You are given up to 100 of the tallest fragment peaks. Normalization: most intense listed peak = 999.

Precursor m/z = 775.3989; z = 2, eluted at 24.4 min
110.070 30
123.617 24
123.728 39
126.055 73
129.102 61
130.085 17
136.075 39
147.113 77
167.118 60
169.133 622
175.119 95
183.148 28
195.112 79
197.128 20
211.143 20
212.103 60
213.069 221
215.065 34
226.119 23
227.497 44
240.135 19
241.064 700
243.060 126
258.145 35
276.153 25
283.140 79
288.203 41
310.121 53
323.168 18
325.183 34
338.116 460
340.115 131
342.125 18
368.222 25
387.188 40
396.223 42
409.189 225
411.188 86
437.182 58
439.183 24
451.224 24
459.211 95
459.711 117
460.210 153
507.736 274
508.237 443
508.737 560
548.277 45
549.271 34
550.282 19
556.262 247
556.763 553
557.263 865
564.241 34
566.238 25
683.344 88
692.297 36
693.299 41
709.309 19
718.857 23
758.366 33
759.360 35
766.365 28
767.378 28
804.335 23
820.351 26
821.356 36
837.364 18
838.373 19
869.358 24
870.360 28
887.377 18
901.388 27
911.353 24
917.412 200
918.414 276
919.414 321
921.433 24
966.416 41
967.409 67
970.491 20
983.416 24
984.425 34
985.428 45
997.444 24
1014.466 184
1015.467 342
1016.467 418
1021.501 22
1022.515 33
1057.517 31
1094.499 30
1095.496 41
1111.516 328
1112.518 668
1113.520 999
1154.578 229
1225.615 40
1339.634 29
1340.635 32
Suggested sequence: LPNAPSSSLPAQPDR
Confidence: 0.90
Modified residues: none | Calculated mass: 1548.7896 Da | Protein match: Charged multivesicular body protein 4C (CHMP4C, F6RDN5) | Protein positions: 270-284 | Measured neutral mass: 1548.783 Da | Stretches of unproven order: S7-L9, P10-D14
Peaks accounted for: 175.12 is y1 | 183.15 is a2 | 211.14 is b2 | 325.18 is b3 | 396.22 is b4 | 683.34 is y6 | 718.86 is y14(2+) | 970.49 is y9 | 1057.52 is y10 | 1154.58 is y11 | 1225.62 is y12 | 1339.63 is y13 | 1340.64 is y13 13C

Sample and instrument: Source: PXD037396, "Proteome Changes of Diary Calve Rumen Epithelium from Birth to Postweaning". The sample material stems from Bos taurus. Sample conditions: strain: Holstein; material: rumen epithelium. Digestion: trypsin. MS instrument: Q Exactive HF | fragmentation: HCD.